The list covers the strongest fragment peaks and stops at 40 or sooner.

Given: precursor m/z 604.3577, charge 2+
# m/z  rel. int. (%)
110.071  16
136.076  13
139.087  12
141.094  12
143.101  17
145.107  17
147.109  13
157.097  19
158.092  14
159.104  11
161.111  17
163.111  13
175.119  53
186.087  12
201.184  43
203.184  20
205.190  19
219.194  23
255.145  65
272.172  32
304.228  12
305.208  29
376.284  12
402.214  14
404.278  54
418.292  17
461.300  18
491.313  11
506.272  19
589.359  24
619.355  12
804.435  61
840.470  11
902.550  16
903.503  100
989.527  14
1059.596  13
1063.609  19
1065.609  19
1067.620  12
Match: (+304.21)-VGQLSFPR
Assignment confidence: 99%
Modified residues: an iTRAQ 8-plex tag on the N-terminus
Formula: C48[13C]7H90N15[15N]O14
Share of listed intensity explained: 42%
Bonds covered: 6 of 7
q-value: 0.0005
Protein: AAA+ ATPase domain-containing protein (PTTT1_LOCUS34462, A0A8J9SAK7)
Measured neutral mass: 1206.701 Da
Stretches of unproven order: S5-F6
Matched peaks: {"y2-NH3+": 255.145, "y7+": 804.435, "b1+": 404.278, "y1+": 175.119, "y2+": 272.172, "b3+": 589.359, "y4+": 506.272, "b2+": 461.300, "y3-NH3+": 402.214, "y1-NH3+": 158.092, "a1+": 376.284, "y5+": 619.355, "internal GQ": 186.087}

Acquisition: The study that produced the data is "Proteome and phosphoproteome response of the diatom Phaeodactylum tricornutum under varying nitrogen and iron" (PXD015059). The sample was taken from Phaeodactylum tricornutum. Recorded for this sample: material: cells. Proteins were digested with trypsin. The instrument was LTQ Orbitrap Velos.